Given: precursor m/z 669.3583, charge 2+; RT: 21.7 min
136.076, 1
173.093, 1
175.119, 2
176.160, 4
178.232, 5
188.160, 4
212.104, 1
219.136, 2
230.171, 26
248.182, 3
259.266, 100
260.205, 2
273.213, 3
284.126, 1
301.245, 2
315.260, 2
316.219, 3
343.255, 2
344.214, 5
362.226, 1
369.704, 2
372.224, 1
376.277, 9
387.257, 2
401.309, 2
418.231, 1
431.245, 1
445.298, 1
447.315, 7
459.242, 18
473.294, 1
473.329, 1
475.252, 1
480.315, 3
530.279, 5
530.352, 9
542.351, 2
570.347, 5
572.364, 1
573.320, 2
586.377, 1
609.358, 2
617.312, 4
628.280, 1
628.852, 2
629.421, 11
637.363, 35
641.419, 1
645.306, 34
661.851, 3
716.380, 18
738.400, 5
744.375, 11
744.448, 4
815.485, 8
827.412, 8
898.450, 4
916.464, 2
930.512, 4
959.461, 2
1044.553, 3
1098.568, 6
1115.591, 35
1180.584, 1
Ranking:
  [TMT6plex]-NDADVM[Oxidation]AK[TMT6plex] [near certain, 99%]
Mods: a TMT 6/10/11-plex tag on the N-terminus, oxidation on M6 and a TMT 6/10/11-plex tag on K8 | Molecular formula: C50[13C]8H98N12[15N]2O19S | Theoretical neutral mass: 1336.7062 Da | Mass error: -3.1 ppm | Share of listed intensity explained: 50% | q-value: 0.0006 | Protein match: UDP-N-acetylmuramoyl-L-alanyl-D-glutamate--2,6-diaminopimelate ligase (murE, Q03523) | Taxon: Bacillus subtilis | Observed mass: 1336.702 Da | Residues whose order the peaks leave open: none
Identified fragments:
y1+: 376.28
y2+: 447.32
b1+: 344.21
b2+: 459.24
b3+: 530.28
b4+: 645.31
b5+: 744.38
y3-CH4SO+: 530.35
y4-CH4SO+: 629.42
y5-CH4SO+: 744.45
y6-CH4SO+: 815.49
y7-CH4SO+: 930.51
b4-NH3+: 628.28
b6-CH4SO+: 827.41
b7-CH4SO+: 898.45
a1+: 316.22
a2+: 431.25
a4+: 617.31
a5+: 716.38
prec-CH4SO++: 637.36
intact tag: 230.17

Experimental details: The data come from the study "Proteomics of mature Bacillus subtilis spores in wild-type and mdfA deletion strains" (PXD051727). The sample was prepared from Bacillus subtilis PY79. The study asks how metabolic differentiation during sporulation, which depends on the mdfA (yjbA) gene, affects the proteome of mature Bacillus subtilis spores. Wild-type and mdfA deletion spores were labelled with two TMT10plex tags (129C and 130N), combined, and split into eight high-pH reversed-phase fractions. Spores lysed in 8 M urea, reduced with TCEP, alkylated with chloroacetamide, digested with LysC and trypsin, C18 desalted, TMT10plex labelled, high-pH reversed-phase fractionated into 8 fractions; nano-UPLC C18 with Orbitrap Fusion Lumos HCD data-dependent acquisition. Sample details: strain: PY79; material: mature spores; extract: high pH reversed-phase peptide fraction; fraction: 1. Proteins were proteolysed with trypsin.